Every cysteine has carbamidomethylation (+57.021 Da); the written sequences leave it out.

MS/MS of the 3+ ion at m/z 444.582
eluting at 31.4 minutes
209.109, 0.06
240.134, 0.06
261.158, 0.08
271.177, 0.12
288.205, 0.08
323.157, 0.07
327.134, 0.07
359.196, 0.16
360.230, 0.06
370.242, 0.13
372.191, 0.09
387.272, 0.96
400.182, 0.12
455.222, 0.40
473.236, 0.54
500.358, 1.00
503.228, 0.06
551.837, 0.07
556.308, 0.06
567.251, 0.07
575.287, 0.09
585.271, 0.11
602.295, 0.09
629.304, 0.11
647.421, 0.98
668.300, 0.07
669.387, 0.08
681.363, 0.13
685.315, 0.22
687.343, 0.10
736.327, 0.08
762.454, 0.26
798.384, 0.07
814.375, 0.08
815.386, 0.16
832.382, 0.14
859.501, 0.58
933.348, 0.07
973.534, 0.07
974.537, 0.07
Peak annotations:
m/z 288.205: y2
m/z 387.272: y3
m/z 500.358: y4
m/z 647.421: y5
m/z 762.454: y6
m/z 859.501: y7
m/z 973.534: y8
m/z 359.196: b3
m/z 473.236: b4
m/z 685.315: b6
m/z 832.382: b7
m/z 271.177: y2-NH3
m/z 370.242: y3-NH3
m/z 455.222: b4-H2O
m/z 668.300: b6-NH3
m/z 814.375: b7-H2O
m/z 261.158: int. FI
m/z 360.230: int. FIV
m/z 372.191: int. EKN
m/z 974.537: y8 isotope
Peptide call: TEKNPDFIVIR
Certainty: 0.99
Monoisotopic mass: 1330.7245 Da | Intensity explained: 78% | Bond coverage: 7 of 10 | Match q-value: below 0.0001 | Protein: Aminopeptidase (SAMN05444388_11423, A0A1M5UJM0) | Organism: Flavobacterium johnsoniae | Precursor neutral mass: 1330.724 Da

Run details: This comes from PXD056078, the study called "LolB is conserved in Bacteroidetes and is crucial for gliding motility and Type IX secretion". Biological source: Flavobacterium johnsoniae. Digestion: trypsin. Instrument of acquisition: timsTOF Pro.